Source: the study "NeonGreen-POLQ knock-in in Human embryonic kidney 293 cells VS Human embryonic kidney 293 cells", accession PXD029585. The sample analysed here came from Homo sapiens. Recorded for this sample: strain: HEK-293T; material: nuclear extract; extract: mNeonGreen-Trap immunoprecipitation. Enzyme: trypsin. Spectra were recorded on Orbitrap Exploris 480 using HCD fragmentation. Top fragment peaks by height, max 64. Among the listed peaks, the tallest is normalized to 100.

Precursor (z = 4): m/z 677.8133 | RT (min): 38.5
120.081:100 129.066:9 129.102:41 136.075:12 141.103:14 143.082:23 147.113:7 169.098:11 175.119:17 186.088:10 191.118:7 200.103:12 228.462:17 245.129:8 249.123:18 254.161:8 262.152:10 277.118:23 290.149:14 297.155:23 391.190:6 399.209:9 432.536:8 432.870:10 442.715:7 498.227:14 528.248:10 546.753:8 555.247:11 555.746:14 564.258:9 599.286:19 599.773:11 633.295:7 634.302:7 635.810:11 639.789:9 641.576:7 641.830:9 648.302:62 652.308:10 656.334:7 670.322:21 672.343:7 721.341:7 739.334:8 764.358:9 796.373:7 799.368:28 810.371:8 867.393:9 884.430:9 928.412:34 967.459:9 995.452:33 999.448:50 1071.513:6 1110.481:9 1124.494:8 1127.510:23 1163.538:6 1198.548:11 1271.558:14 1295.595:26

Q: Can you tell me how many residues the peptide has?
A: It has 26 residues.

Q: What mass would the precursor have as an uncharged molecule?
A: Result 2707.224 Da; calc: (m/z − 1.00728) × 4.

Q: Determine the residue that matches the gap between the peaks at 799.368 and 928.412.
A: The match is glutamate (E): gap 129.044, residue mass 129.043.

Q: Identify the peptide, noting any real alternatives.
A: AAFEPRPGEDSAGQPAQAEEAAEHSR
Probability correct: 99%

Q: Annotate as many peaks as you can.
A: y1 (175.12); y2 (262.15); y3 (399.21); y4 (528.25); y5 (599.29); y6 (670.32); y7 (799.37); y8 (928.41); y9 (999.45); y10 (1127.51); y10^2 (564.26); y11 (1198.55); y11^2 (599.77); y12 (1295.60); y12^2 (648.30); y12^3 (432.54); b2 (143.08); b3 (290.15); b6 (672.34); y6-H2O (652.31); y10-NH3 (1110.48); y10-H2O^2 (555.25); y10-NH3^2 (555.75); y12-NH3^2 (639.79); b5-H2O (498.23); int(AG) (129.07); int(PA-CO) (141.10); int(PA) (169.10); int(GQ) (186.09); int(AQ) (200.10); int(FE-CO) (249.12); int(PR) (254.16); int(FE) (277.12); int(QPA) (297.16); Imm-F (120.08); y12^3 isotope (432.87)

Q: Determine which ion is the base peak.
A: m/z: 120.081 | Ion: Imm-F | Description: the immonium ion of phenylalanine

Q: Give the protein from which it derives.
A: Tigger transposable element-derived protein 5 (TIGD5, Q53EQ6), residues 483 to 508.

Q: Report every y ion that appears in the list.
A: y1, y2, y3, y4, y5, y6, y7, y8, y9, y10, y11 and y12.